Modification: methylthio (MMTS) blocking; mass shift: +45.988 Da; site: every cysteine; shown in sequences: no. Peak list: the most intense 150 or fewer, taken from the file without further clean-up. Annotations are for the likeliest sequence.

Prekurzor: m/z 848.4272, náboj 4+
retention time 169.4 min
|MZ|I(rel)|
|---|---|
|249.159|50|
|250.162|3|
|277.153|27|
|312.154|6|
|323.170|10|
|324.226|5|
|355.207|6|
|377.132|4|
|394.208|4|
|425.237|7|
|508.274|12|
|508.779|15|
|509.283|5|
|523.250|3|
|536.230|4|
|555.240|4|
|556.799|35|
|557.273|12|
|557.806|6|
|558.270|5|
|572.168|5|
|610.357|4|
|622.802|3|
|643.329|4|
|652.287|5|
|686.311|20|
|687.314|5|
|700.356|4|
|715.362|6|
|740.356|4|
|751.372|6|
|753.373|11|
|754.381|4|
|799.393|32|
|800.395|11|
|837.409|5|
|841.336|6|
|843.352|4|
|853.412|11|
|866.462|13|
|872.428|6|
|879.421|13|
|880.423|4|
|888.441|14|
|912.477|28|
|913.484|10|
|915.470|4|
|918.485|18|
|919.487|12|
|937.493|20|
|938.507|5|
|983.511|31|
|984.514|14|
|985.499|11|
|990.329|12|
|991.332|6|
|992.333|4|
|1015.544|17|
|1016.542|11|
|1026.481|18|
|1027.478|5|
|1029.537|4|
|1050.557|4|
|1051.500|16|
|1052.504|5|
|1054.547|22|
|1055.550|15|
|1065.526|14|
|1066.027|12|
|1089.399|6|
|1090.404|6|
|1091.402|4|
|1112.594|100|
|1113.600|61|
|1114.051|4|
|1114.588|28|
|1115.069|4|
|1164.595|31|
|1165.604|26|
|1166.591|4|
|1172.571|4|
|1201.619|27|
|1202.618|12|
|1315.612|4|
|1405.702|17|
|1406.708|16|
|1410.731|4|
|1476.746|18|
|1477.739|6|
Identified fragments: a2 (249.159), a2 13C (250.162), b2 (277.153), int(PVD) (312.154), int(PPQ) (323.170), y3 (355.207), int(PPQA) (394.208), int(PVDL) (425.237), int(PPQAE) (523.250), b4 (555.240), y5 (557.273), b11-NH3++ (622.802), int(PPQAEE) (652.287), y6 (686.311), y6 13C (687.314), b6 (740.356), y7 (799.393), y7 13C (800.395), b7 (837.409), y8 (912.477), y8 13C (913.484), y9 (983.511), y9 13C (984.514), b9 (1051.500), b9 13C (1052.504), y10 (1054.547), y10 13C (1055.550), y20++ (1065.526), y20++ 13C (1066.027), y21++ (1114.051), b10 (1164.595), b10 13C (1165.604), y11 (1201.619), y11 13C (1202.618), y13 (1405.702), y13 13C (1406.708), y14 (1476.746), y14 13C (1477.739)
Leading candidate: LYYDGKPVDLPPQAEEVAGFFAALLESDHAK (firm)
Calculated mass: 3389.6820 Da
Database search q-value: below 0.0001
Protein: DNA topoisomerase 1 (TOP1, P04786)
Taxon: Saccharomyces cerevisiae
Neutral mass: 3389.680 Da

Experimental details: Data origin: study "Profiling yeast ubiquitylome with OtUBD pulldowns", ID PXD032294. The analysed material came from Saccharomyces cerevisiae. Proteolysis was carried out with trypsin. Acquired on Q Exactive.